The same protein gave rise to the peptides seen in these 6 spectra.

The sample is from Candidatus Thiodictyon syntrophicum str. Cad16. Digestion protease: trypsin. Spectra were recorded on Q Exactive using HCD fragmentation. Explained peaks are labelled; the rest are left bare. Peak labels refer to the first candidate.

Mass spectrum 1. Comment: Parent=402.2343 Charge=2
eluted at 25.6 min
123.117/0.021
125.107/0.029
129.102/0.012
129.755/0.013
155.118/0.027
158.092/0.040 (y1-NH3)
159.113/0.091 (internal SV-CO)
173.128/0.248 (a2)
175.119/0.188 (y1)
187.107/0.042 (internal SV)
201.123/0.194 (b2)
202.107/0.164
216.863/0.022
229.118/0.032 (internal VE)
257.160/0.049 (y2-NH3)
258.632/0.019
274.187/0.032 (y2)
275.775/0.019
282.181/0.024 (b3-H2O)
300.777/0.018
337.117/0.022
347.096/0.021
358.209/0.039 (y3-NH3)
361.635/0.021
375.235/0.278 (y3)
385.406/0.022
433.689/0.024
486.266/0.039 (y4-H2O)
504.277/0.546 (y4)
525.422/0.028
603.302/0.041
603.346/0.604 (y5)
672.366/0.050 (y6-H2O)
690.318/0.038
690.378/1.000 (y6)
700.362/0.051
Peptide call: LSVETVR
Certainty: high

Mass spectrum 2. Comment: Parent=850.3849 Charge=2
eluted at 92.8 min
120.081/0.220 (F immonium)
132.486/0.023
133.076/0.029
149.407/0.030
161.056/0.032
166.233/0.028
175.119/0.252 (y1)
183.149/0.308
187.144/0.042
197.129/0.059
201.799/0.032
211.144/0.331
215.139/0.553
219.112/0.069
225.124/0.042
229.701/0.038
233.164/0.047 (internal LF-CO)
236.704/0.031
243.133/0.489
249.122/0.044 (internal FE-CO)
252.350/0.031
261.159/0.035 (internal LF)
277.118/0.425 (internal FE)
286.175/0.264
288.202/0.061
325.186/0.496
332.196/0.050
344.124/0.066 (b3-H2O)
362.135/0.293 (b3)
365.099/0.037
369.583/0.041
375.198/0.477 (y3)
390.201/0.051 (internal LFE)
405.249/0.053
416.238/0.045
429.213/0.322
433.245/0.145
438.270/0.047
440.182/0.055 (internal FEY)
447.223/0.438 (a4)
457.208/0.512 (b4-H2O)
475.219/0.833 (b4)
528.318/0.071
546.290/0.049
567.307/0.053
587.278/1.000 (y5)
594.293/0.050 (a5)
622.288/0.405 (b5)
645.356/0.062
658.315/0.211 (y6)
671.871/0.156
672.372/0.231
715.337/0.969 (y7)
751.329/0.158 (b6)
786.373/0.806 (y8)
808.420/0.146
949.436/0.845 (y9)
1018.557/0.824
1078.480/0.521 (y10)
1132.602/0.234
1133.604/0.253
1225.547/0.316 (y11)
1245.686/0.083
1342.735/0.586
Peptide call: (pyro)-QYSLFEYAGAPDAER
Certainty: high

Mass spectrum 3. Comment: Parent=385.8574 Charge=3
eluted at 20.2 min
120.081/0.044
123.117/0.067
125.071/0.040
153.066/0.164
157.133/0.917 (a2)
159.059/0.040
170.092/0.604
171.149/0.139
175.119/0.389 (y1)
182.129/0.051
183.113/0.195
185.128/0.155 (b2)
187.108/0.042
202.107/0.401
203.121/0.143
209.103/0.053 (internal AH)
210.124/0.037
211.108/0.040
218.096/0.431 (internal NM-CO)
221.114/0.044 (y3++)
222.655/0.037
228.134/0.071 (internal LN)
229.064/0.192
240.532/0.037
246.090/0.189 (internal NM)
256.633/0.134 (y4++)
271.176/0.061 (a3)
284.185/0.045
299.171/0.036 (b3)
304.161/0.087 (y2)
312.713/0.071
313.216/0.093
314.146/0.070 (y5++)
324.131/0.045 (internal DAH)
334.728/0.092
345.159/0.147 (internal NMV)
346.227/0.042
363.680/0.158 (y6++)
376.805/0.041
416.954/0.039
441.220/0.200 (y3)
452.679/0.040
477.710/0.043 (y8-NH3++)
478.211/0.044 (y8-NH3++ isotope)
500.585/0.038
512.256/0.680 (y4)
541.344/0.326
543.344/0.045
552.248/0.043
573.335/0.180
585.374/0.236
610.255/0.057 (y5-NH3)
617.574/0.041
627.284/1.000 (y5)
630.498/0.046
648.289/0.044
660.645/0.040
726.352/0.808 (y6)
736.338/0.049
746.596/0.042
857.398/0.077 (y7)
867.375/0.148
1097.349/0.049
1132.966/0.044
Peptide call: ALNMVDAHER
Certainty: high

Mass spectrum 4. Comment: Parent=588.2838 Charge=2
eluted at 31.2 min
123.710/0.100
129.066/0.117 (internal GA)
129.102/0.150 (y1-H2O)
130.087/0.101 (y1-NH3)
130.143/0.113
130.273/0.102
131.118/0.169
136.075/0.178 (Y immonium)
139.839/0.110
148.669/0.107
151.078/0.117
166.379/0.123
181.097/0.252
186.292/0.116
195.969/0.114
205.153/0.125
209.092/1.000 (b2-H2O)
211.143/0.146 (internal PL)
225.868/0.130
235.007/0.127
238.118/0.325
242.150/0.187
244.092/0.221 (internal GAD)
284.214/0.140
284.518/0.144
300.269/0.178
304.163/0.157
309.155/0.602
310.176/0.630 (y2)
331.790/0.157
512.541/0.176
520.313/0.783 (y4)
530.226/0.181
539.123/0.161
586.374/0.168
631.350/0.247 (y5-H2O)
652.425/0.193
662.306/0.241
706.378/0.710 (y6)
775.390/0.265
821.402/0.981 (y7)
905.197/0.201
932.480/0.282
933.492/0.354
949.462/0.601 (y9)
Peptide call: EPGADGEPLYK
Certainty: high

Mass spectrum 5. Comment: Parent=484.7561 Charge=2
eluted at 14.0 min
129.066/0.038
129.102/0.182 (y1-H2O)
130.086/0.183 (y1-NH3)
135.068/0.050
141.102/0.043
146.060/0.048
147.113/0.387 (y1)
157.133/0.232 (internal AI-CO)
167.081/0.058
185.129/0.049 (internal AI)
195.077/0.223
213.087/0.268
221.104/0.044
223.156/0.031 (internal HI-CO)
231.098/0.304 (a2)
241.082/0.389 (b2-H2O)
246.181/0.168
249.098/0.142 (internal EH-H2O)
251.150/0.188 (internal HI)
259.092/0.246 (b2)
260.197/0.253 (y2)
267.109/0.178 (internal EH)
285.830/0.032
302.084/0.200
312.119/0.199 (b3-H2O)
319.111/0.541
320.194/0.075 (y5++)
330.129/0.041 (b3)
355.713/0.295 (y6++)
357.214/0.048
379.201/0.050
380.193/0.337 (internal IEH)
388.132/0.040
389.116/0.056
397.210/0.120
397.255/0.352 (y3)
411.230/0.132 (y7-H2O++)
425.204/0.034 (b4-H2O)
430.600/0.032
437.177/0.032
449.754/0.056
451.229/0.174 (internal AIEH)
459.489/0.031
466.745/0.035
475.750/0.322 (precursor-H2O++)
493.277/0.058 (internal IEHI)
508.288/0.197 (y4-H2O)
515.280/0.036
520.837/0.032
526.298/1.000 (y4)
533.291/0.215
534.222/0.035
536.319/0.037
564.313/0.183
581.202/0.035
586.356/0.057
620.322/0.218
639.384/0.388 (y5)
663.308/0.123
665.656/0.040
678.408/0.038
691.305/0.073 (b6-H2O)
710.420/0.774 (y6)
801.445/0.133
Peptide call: EEAIEHIK
Certainty: high

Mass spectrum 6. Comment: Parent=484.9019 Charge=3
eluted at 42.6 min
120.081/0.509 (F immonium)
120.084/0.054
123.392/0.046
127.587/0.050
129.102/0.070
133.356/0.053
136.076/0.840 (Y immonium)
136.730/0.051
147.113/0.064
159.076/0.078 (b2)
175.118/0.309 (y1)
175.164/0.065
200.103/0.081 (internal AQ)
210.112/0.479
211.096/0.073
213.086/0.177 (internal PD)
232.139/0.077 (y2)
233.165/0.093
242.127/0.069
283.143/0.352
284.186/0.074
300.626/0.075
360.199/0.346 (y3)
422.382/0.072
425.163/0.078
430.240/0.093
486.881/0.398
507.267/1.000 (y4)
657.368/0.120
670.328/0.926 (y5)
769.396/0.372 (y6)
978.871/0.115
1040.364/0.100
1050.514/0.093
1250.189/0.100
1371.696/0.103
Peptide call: GTAQNPDVYFQGR
Certainty: high

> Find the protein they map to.
Pyruvate-flavodoxin oxidoreductase (THSYN_04340, A0A2K8U3Z8).

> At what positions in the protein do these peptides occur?
LSVETVR (188-194), GTAQNPDVYFQGR (219-231), QYSLFEYAGAPDAER (259-273), EPGADGEPLYK (334-344), EEAIEHIK (585-592), ALNMVDAHER (777-786).

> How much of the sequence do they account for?
5% coverage, from 64 of 1199 residues.